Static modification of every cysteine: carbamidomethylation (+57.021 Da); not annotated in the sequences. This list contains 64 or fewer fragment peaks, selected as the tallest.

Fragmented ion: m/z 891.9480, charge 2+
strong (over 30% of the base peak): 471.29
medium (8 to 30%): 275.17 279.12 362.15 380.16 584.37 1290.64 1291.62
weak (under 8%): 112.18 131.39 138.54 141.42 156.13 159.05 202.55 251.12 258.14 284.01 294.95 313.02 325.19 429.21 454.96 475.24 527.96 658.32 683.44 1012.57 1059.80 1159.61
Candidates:
1. MFTIMM(+15.99)TNNVLPVQK (0.98)
PTMs: oxidation on M6; Formula: C78H131N19O22S3; Calculated mass: 1781.8878 Da; Precursor mass error: -3.6 ppm; Bonds covered: 9 of 14; Source protein: Serine/threonine-protein phosphatase 4 regulatory subunit 4 (PPP4R4, Q6NUP7); Residues: 530-544; Organism: Homo sapiens; Order taken from the database: M1-F2, T7-N9, P12-V13, Q14-K15
Peak annotations:
471.29  y4
362.15  b3-H2O
1290.64  y11
275.17  y2
380.16  b3
584.37  y5
279.12  b2
251.12  a2
325.19  int PVQ
258.14  y2-NH3
1012.57  y9
1159.61  y10
683.44  y6
475.24  b4-H2O
429.21  int TNNV

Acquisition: Organism of origin: Homo sapiens. Digestion protease: trypsin. MS2 fragmentation method: HCD.